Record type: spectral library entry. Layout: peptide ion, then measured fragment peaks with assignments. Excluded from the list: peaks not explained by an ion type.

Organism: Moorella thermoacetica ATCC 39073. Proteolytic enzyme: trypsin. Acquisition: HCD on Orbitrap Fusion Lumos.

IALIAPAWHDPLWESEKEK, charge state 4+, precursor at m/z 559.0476
m/z: 110.0722 Int.: 18 = immonium H
m/z: 129.1026 Int.: 33 = y1-H2O
m/z: 147.1140 Int.: 19 = y1
m/z: 157.1338 Int.: 100 = a2
m/z: 159.0917 Int.: 38 = immonium W
m/z: 185.1288 Int.: 84 = b2
m/z: 298.2130 Int.: 45 = b3
m/z: 492.2353 Int.: 16 = PAWH internal
m/z: 584.6161 Int.: 39 = y14³⁺
m/z: 607.2617 Int.: 35 = PAWHD internal
m/z: 620.3288 Int.: 36 = y5
m/z: 699.3438 Int.: 22 = y11²⁺
m/z: 749.3653 Int.: 34 = y6
m/z: 792.3809 Int.: 23 = y12²⁺
m/z: 876.4243 Int.: 99 = y14²⁺
m/z: 911.9473 Int.: 61 = y15²⁺
m/z: 912.4419 Int.: 89 = y15²⁺ M+1
m/z: 935.4490 Int.: 32 = y7
m/z: 1145.5819 Int.: 57 = y9
m/z: 1260.6189 Int.: 22 = y10
m/z: 1397.6775 Int.: 16 = y11
ID confidence: firm, 99%

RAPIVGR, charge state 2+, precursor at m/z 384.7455
m/z: 157.1093 Int.: 7 = y1-H2O
m/z: 158.0928 Int.: 53 = y1-NH3
m/z: 175.1193 Int.: 100 = y1
m/z: 211.1187 Int.: 9 = b2-NH3
m/z: 215.1140 Int.: 6 = y2-NH3
m/z: 228.1450 Int.: 6 = b2
m/z: 232.1404 Int.: 4 = y2
m/z: 271.1769 Int.: 10 = y5²⁺
m/z: 331.2083 Int.: 5 = y3
m/z: 376.2329 Int.: 13 = parent-NH3²⁺
m/z: 410.2879 Int.: 12 = a4
m/z: 421.2578 Int.: 5 = b4-NH3
m/z: 438.2831 Int.: 24 = b4
m/z: 444.2930 Int.: 8 = y4
m/z: 509.3571 Int.: 7 = a5
m/z: 537.3525 Int.: 5 = b5
m/z: 541.3469 Int.: 23 = y5
m/z: 612.3845 Int.: 15 = y6
ID confidence: firm, 99%

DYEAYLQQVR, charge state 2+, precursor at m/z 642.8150
m/z: 136.0760 Int.: 35 = immonium Y
m/z: 175.1193 Int.: 21 = y1
m/z: 251.1029 Int.: 100 = a2
m/z: 274.1875 Int.: 7 = y2
m/z: 279.0977 Int.: 35 = b2
m/z: 402.2468 Int.: 11 = y3
m/z: 408.1402 Int.: 25 = b3
m/z: 479.1768 Int.: 11 = b4
m/z: 530.3069 Int.: 29 = y4
m/z: 806.4538 Int.: 55 = y6
m/z: 877.4905 Int.: 53 = y7
m/z: 1006.5317 Int.: 31 = y8
ID confidence: firm, 99%